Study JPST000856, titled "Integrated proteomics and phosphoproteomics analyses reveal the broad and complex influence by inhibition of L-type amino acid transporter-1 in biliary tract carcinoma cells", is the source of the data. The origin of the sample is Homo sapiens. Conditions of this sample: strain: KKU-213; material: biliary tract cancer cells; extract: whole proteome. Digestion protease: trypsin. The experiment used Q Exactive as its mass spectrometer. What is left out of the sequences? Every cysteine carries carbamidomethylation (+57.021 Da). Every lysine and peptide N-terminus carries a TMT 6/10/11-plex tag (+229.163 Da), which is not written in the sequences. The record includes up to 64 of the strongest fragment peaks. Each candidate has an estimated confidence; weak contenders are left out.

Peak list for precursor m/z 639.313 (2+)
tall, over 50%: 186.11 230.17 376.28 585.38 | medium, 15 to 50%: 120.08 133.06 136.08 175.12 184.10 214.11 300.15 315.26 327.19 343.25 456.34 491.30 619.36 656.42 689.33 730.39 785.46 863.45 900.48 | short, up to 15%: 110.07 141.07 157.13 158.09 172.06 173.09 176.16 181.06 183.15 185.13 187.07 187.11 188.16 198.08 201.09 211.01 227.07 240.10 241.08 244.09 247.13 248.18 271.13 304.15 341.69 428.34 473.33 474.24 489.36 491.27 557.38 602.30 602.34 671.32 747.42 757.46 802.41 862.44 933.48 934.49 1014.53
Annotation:
- 133.06: y1 +N
- 343.25: b1 +L
- 456.34: b2 +I
- 585.38: b3 +E
- 656.42: b4 +A
- 785.46: b5 +E
- 900.48: b6 +D
- 1014.53: b7 +N
- 315.26: a1
- 428.34: a2
- 557.38: a3
- 757.46: a5
- 230.17: intact tag
Candidates, best first:
#1 LIEAEDNMN | 0.99
Mods: only the fixed ones | Chemical formula: C50[13C]4H89N12[15N]O20S | Theoretical neutral mass: 1276.6172 Da | Neutral mass: 1276.611 Da